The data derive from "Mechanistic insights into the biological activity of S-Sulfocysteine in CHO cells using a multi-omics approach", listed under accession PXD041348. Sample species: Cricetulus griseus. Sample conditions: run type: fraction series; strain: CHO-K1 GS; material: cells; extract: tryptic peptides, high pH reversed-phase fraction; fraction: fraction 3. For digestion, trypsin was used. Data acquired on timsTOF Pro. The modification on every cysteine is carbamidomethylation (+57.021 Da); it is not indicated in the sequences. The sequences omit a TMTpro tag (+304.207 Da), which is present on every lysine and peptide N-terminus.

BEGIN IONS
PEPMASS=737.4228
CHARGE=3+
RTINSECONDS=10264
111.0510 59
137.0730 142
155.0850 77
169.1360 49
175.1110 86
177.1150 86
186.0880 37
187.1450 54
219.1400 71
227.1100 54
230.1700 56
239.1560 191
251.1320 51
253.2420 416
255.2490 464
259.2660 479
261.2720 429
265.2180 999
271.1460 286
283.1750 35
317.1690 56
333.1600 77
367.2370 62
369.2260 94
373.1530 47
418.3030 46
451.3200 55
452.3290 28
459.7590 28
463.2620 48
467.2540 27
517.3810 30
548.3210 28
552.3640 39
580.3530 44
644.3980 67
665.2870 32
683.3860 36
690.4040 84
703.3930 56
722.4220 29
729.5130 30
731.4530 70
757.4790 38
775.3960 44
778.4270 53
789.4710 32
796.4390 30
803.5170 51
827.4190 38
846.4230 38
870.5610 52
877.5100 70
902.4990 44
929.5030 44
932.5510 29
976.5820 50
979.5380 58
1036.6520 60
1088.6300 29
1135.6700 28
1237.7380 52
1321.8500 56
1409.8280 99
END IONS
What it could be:
1. IPELLAEGVVDSMTK (fairly confident, 90%)
Mods: only the fixed ones
Calculated mass: 2209.2525 Da
Explained intensity: 5%
Backbone bonds with an ion: 6 of 14
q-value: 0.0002
From protein: Leukocyte elastase inhibitor (Serpinb1, G3GWX6)
Residues: 144-158
Taxon: Cricetulus griseus
Measured neutral mass: 2209.247 Da
Residues the ladder does not order: P2-E3, A6-M13
Peaks accounted for: 418.3030 [b1]; 451.3200 [y1]; 552.3640 [y2]; 644.3980 [b3]; 757.4790 [b4]; 870.5610 [b5]